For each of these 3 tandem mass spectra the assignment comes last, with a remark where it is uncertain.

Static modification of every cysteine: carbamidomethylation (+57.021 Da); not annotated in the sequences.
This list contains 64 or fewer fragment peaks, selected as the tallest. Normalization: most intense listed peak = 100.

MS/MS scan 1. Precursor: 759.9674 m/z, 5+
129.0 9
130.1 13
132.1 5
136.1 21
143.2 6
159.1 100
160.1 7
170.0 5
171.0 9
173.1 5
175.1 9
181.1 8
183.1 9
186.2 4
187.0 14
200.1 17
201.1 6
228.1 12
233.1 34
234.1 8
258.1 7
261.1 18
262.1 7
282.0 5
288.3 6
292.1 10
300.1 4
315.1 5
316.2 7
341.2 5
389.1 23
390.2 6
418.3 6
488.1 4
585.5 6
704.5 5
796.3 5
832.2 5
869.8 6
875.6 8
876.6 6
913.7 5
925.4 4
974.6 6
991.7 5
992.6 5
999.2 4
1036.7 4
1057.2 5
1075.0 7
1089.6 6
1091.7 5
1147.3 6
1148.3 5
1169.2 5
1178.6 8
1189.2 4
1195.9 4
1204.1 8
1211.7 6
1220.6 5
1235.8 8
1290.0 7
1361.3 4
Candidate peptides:
1. AIPCSSSAPPLPPKPKVAAMKS[Phospho]PDADQVEPACGVSR | very low, 30%
Precursor neutral mass: 3794.801 Da
Annotation:
y1 175.1
y4 418.3
y8 875.6
b12 1178.6
y8 isotope 876.6

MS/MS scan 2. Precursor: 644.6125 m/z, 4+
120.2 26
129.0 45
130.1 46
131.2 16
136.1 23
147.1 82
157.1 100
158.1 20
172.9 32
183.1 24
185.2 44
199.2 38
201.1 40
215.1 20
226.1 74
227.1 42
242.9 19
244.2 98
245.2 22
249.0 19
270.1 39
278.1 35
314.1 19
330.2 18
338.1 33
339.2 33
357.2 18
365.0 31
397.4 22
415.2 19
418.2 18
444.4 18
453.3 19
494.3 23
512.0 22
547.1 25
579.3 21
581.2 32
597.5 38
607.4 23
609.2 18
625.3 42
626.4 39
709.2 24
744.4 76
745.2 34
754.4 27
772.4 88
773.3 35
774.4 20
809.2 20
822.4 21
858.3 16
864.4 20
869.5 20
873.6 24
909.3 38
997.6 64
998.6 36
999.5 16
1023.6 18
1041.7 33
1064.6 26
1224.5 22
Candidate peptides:
1. EERPLFPQILSSIELLQHSLPK at M+1 | high, 90%
Calculated mass: 2573.4217 Da
Matched intensity: 36%
Species: Rattus norvegicus
Precursor neutral mass: 2574.421 Da (M+1 peak)
Annotation:
y1 147.1
y2 244.2
y3 357.2
y4 444.4
y7 822.4
y9 1064.6
b3 415.2
b5 625.3
b6 772.4
b7 869.5
y2-H2O 226.1
b4-H2O 494.3
b5-H2O 607.4
b6-H2O 754.4
y1-NH3 or b2++ 130.1
b8 or b17++ 997.6
y18-NH3++ or y18-H2O++ 1023.6
imm. F 120.2
b6 isotope 773.3

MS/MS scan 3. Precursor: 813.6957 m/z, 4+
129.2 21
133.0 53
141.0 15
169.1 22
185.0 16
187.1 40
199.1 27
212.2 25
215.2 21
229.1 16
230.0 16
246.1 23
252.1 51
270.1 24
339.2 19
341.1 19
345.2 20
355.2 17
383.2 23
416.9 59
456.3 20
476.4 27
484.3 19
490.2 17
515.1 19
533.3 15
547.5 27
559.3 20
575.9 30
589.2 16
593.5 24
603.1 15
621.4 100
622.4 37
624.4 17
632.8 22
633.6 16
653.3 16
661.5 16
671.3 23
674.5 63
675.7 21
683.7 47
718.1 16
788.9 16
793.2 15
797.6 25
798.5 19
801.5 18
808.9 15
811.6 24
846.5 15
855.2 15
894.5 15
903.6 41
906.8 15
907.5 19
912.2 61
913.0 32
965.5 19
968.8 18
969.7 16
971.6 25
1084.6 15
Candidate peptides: unidentified
Precursor neutral mass: 3250.754 Da

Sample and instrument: The sample material stems from Rattus norvegicus. Proteins were proteolysed with trypsin. Instrument of acquisition: Orbitrap Fusion. Fragment m/z values are accurate only to about 0.5.